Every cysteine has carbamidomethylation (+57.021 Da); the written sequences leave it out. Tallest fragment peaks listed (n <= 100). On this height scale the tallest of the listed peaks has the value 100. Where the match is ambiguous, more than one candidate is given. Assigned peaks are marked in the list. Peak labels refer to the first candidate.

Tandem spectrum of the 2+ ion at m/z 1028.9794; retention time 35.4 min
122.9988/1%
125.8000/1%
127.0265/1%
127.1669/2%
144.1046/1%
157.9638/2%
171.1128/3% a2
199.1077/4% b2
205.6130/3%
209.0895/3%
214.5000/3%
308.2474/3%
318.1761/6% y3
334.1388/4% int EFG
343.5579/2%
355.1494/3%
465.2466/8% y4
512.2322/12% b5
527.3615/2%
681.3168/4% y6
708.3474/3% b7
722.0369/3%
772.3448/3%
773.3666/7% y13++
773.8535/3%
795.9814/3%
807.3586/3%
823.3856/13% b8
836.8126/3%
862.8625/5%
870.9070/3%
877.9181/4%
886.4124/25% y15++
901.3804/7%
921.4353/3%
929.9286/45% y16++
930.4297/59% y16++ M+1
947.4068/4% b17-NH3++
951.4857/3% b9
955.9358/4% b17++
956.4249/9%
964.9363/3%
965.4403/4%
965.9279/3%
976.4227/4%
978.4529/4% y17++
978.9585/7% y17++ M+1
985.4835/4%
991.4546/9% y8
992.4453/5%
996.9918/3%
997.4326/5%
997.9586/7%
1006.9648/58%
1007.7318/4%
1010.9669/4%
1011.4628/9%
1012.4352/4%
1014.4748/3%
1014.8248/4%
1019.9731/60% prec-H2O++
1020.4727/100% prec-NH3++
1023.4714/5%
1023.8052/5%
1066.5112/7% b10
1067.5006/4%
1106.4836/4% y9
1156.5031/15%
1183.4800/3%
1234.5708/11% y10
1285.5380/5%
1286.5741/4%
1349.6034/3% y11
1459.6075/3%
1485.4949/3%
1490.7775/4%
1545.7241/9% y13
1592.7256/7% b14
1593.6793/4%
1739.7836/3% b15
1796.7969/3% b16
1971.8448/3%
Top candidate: TPSPEPVDKDFYSEFGNK
Conf.: confident, 99%
Mods: none
Chemical formula: C93H133N21O32
Monoisotopic mass: 2055.9426 Da
Mass error: +0.8 ppm
Stretches of unproven order: P4-E5, P6-V7, F11-Y12, S13-E14

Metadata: Sample details: run type: standard. Fragmentation technique: HCD. Source: synthetic peptides.